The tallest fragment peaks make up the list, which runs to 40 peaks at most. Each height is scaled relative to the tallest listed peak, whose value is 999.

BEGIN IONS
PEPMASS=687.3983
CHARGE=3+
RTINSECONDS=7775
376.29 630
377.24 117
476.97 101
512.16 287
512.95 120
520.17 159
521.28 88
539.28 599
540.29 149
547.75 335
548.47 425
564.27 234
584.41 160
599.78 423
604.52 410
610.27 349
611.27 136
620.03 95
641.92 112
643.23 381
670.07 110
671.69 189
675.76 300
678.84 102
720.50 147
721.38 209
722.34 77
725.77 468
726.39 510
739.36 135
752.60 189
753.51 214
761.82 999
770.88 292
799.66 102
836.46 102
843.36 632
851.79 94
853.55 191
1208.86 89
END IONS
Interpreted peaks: 376.29 (y(1)) | 539.28 (y(2)) | 610.27 (y(3)) | 739.36 (y(4)) | 853.55 (y(5)) | 584.41 (b(4)) | 752.60 (b(6)) | 476.97 (b(8)++) | 512.16 (b(9)++) | 547.75 (b(10)++) | 604.52 (b(11)++) | 726.39 (b(13)++) | 761.82 (b(14)++) | 843.36 (b(15)++) | 721.38 (y(4)-H2O) | 836.46 (y(5)-NH3) | 377.24 (y(1) M+1) | 540.29 (y(2) M+1) | 611.27 (y(3) M+1)
Matches:
  [+229.1629]-LGLAPAAEAALNEAYK[+229.1629], confident
Modified residues: a TMT 6/10/11-plex tag on the N-terminus and a TMT 6/10/11-plex tag on K16
Precursor mass error: +0.6 ppm
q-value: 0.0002
Protein match: Uncharacterized protein (PAPYR_2286, A0ABQ8UV54)
Residues: 304-319
Protein's organism: Paratrimastix pyriformis
Precursor neutral mass: 2059.173 Da
Residues the ladder does not order: L1-A4, P5-A6, A7-E8

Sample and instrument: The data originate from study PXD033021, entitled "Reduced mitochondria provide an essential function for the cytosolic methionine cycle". In terms of species, the sample is from Paratrimastix pyriformis. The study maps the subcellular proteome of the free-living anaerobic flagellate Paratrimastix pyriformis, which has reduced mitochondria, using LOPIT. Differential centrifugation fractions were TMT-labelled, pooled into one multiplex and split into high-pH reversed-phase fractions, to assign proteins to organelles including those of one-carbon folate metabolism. Digest: trypsin. Acquisition details: instrument Orbitrap Fusion, fragmentation CID. MS2 resolution: low (0.5 m/z tolerance).